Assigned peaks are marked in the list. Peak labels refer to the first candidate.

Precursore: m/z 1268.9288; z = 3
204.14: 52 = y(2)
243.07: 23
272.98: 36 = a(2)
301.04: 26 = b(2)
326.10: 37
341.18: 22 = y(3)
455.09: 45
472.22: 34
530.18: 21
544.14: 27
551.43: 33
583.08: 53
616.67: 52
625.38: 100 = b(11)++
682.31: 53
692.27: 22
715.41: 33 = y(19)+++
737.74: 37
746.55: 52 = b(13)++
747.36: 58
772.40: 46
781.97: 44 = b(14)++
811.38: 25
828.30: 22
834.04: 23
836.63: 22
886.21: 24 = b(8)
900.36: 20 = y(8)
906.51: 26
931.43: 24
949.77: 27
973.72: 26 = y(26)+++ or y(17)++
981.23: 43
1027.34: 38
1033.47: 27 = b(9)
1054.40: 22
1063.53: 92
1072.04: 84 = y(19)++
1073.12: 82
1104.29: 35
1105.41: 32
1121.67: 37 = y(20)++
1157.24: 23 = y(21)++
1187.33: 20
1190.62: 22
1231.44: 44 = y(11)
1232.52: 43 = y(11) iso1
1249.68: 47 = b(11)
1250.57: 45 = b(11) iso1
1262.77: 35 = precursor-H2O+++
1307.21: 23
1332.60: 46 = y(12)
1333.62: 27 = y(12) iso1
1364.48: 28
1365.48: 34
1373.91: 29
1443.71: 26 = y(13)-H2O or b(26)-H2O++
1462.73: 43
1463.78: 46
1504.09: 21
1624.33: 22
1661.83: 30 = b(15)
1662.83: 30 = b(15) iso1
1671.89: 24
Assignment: NWGSIKEAFSEIEAVPVEEQVETTETEATEEHGK with an M+1 precursor
Reliability: 85%
Formula: C164H251N41O63
Theoretical neutral mass: 3802.7697 Da
Intensity explained: 42%
Backbone bonds with an ion: 12 of 33
Observed mass: 3803.765 Da (M+1 peak)
Stretches of unproven order: N1-W2, G3-A8, S10-E11, I12-E13, P16-E22, T24-T26, E27-E31, G33-K34

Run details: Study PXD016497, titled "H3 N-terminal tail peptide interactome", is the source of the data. The sample material stems from Xenopus laevis. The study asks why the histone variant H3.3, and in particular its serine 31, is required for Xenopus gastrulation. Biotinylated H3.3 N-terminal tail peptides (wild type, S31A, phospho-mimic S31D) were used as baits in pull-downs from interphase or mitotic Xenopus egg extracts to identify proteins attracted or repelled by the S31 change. Sample conditions: material: egg extract; extract: biotinylated H3.3 N-terminal tail peptide pull-down, streptavidin beads. Digestion: trypsin. Acquired on Orbitrap Fusion with HCD. Low-resolution MS/MS; allow 0.5 m/z on fragment masses.